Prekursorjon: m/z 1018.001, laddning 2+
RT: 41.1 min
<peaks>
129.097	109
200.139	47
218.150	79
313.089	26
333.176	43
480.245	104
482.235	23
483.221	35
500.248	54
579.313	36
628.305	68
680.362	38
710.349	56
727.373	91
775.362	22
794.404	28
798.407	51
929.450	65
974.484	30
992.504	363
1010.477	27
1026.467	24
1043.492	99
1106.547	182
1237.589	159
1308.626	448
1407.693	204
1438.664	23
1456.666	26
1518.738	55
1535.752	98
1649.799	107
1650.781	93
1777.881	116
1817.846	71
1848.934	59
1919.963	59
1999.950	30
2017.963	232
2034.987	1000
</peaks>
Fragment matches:
- 200.139: y2-H2O+
- 218.150: y2+
- 333.176: y3+
- 480.245: y4+
- 482.235: b5-H2O+
- 483.221: b5-NH3+
- 500.248: b5+
- 579.313: y5+
- 628.305: b6+
- 680.362: y6+
- 710.349: b7-NH3+
- 727.373: b7+
- 794.404: y7+
- 798.407: b8+
- 929.450: b9+
- 992.504: y9+
- 1026.467: b10-NH3+
- 1043.492: b10+
- 1106.547: y10+
- 1237.589: y11+
- 1308.626: y12+
- 1407.693: y13+
- 1438.664: b14-H2O+
- 1518.738: y14-NH3+
- 1535.752: y14+
- 1649.799: y15+
- 1777.881: y16+
- 1817.846: b17+
- 1848.934: y17+
- 1919.963: y18+
- 2034.987: precursor+
Possible peptides: {"DAAKNQVAMNPTNTVFDAK": "confident"}
Mods: none | Molecular formula: C86H139N25O30S | Calculated mass: 2033.9840 Da | Share of listed intensity explained: 87% | Protein match: Heat shock cognate 71 kDa protein (HSPA8, P11142) | Position in protein: 53-71 | Precursor neutral mass: 2033.987 Da | Order taken from the database: P11-T12, A18-K19

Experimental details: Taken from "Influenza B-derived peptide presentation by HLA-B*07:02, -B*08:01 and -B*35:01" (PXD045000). The sample is from Homo sapiens. Experimental condition: strain: C1R.B*07:02; material: B-lymphoblastoid cells; genotype: transfected with HLA-B*07:02; treatment: uninfected; extract: HLA class I peptides immunopurified with W6/32 antibody; fraction: pool 5. These peptides were analyzed without prior protease digestion. Instrument of acquisition: Q Exactive.